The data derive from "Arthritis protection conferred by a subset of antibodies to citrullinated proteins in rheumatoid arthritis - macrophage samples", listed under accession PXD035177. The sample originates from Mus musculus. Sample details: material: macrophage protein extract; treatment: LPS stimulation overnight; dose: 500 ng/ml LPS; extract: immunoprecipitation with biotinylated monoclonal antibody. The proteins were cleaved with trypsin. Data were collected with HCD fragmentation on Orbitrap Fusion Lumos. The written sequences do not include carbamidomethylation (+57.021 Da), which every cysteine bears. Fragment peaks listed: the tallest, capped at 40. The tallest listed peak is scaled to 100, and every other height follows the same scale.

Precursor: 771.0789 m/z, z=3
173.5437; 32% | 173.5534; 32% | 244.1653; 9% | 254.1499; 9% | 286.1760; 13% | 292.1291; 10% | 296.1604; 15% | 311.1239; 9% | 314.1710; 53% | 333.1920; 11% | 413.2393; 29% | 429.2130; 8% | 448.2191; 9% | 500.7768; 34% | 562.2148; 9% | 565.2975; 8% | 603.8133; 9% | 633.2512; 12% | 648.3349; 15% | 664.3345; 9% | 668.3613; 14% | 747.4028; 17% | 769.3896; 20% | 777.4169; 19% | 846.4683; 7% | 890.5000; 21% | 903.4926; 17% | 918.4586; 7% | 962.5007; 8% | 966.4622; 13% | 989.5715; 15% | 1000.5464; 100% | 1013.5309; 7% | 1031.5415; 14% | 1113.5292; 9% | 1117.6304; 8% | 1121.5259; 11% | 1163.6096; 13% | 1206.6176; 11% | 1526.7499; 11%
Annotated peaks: 664.3345 [y6+]; 777.4169 [y7+]; 890.5000 [y8+]; 918.4586 [b8+]; 989.5715 [y9+]; 1013.5309 [b9-H2O+]; 1031.5415 [b9+]; 1117.6304 [y10+]
Top hit: EVKDVAEFLYQVLIDSMALK 90%
Modified residues: none; Calculated monoisotopic mass: 2310.2181 Da; Mass error: -1.4 ppm; Intensity explained: 15%; Source protein: Signal recognition particle receptor subunit beta (Srprb, P47758); Organism: Mus musculus